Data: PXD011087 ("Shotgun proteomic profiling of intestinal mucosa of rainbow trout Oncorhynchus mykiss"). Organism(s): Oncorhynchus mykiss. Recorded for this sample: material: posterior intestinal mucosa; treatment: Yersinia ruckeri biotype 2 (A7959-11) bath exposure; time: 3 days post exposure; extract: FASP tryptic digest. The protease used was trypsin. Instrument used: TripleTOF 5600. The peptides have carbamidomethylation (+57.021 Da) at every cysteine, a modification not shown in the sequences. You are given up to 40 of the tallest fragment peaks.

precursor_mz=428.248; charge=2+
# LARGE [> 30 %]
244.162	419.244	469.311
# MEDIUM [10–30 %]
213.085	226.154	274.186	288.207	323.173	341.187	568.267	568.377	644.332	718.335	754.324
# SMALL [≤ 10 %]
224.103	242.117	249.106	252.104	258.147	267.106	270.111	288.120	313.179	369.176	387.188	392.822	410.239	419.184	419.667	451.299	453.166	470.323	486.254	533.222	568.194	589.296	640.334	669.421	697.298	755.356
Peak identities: 226.154 (y2-H2O), 244.162 (y2), 270.111 (b3-H2O), 288.120 (b3), 369.176 (b4-H2O), 387.188 (b4), 419.244 (parent-H2O++), 451.299 (y4-H2O), 469.311 (y4), 568.377 (y5), 669.421 (y6)
Match: EGTVPKPK
Confidence in the match: 0.98
Next best: none
Chemical formula: C38H66N10O12
Calculated monoisotopic mass: 854.4862 Da
Intensity explained: 45%
Observed mass: 854.481 Da
Residues the ladder does not order: E1-G2, P5-K6, P7-K8